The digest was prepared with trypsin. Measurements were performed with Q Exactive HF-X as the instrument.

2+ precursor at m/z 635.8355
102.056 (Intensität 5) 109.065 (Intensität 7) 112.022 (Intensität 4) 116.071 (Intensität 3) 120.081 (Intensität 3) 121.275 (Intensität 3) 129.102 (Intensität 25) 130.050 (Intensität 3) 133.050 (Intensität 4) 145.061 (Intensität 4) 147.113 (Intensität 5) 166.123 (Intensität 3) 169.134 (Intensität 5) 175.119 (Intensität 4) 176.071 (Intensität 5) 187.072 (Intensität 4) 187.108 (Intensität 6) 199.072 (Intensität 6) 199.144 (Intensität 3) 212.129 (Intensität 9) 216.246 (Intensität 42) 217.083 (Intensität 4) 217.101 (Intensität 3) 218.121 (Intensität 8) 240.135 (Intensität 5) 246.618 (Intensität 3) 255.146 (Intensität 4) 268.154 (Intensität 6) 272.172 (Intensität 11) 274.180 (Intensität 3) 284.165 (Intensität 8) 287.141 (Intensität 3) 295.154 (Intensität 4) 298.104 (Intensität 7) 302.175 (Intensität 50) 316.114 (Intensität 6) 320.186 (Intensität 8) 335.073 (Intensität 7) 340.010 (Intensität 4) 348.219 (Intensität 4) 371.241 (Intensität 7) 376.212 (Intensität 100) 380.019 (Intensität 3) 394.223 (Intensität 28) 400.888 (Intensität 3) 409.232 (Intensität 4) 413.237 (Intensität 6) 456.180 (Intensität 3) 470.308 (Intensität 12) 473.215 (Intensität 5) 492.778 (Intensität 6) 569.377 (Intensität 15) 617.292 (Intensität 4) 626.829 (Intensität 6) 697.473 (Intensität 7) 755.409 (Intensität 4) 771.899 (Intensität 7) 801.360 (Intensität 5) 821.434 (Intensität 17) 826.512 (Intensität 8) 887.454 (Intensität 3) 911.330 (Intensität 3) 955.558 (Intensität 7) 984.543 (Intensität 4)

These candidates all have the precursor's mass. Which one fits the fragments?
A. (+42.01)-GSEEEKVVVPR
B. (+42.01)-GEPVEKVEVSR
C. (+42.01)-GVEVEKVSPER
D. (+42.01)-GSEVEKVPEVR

Best fit: A
Compare the matched b and y ions: 11 for A, 1 for B, 1 for C and 4 for D.

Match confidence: very high, 99%
Annotated peaks:
102.056 → imm(E)
175.119 → y1
187.072 → b2
255.146 → y2-NH3
272.172 → y2
298.104 → b3-H2O
316.114 → b3
371.241 → y3
470.308 → y4
569.377 → y5
626.829 → p-H2O²⁺
697.473 → y6
801.360 → b7
826.512 → y7
955.558 → y8